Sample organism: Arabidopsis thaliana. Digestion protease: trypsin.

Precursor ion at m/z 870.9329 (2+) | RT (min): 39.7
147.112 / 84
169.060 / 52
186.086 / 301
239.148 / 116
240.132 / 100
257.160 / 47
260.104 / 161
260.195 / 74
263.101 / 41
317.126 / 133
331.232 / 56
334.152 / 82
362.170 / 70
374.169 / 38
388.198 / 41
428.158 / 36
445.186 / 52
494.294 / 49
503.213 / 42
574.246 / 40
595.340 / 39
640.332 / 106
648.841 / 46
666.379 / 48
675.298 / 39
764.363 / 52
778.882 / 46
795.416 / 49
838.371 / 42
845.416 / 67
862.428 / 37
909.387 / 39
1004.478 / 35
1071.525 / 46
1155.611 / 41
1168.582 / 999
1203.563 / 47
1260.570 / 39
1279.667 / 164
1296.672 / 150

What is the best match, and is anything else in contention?
GQMQKPFEEATYALK (99%)

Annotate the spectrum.
y1 (147.112) | b2-NH3 (169.060) | b2 (186.086) | int QK (257.160) | int QM (260.104) | y2 (260.195) | b3 (317.126) | y3 (331.232) | int PFE (374.169) | int MQK (388.198) | b4-NH3 (428.158) | b4 (445.186) | y4 (494.294) | int PFEE (503.213) | int PFEEA (574.246) | y5 (595.340) | y11-NH3^2 (640.332) | y11^2 (648.841) | y6 (666.379) | int PFEEAT (675.298) | y7 (795.416) | y9 (1071.525) | y10 (1168.582) | y11 (1296.672)

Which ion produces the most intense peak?
m/z 1168.582, ion y10, the last 10 residues (PFEEATYALK), charge 1+.